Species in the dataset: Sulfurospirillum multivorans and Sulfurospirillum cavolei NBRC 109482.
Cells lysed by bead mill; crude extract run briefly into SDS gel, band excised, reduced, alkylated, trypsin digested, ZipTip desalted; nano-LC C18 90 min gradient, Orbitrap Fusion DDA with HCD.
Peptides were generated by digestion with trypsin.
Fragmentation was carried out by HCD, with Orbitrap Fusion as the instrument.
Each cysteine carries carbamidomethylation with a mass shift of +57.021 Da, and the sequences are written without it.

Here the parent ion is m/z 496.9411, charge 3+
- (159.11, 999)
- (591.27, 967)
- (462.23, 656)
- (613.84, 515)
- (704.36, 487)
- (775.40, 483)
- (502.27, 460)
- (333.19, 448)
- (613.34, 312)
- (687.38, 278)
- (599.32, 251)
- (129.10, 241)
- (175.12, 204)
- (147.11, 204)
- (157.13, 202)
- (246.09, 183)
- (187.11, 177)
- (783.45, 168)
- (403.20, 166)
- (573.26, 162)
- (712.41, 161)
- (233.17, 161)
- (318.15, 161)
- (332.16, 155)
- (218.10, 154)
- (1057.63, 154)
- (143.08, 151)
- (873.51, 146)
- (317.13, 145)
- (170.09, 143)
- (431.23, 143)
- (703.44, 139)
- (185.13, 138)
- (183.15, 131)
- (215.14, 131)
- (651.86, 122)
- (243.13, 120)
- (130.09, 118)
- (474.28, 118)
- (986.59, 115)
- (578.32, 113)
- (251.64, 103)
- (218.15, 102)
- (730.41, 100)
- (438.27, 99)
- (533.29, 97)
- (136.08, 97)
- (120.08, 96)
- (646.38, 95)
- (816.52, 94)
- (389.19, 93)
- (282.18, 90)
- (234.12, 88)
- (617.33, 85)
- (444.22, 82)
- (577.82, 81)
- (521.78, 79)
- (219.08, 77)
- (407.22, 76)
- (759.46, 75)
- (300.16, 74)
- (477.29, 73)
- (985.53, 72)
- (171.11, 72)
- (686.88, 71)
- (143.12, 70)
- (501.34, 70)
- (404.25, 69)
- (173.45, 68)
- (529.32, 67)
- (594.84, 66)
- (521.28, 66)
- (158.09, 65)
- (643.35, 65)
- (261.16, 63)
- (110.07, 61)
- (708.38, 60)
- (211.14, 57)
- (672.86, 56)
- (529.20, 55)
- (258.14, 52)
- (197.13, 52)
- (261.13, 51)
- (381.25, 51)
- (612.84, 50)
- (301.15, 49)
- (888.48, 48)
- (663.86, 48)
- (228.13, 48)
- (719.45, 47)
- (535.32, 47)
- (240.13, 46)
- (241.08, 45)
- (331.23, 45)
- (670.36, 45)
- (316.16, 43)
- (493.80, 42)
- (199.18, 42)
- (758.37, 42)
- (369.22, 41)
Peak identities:
  147.11 y1 +K
  404.25 y3 +KE
  533.29 y4 +E
  646.38 y5 +L
  759.46 y6 +L
  873.51 y7 +N
  986.59 y8 +L
  493.80 y8²⁺
  1057.63 y9 +A
  529.32 y9²⁺
  594.84 y10²⁺ +M
  651.86 y11²⁺ +N
  187.11 b2 +SV
  301.15 b3 +N
  129.10 y1-H2O
  130.09 y1-NH3
  258.14 y2-H2O
  643.35 y11-NH3²⁺
  159.11 a2
Sequence: SVNMALNLLEKEK
Posterior probability: 99%
Modified residues: none
Calculated monoisotopic mass: 1487.8018 Da
Precursor error: -0.2 ppm
Explained intensity: 20%
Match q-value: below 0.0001
Protein match: Metal-dependent hydrolase domain-containing protein (SMUL_0732, A0AA86AK42)
Protein positions: 240-252
Species: Sulfurospirillum multivorans
Precursor neutral mass: 1487.801 Da
Stretches of unproven order: S1-V2, K11-E12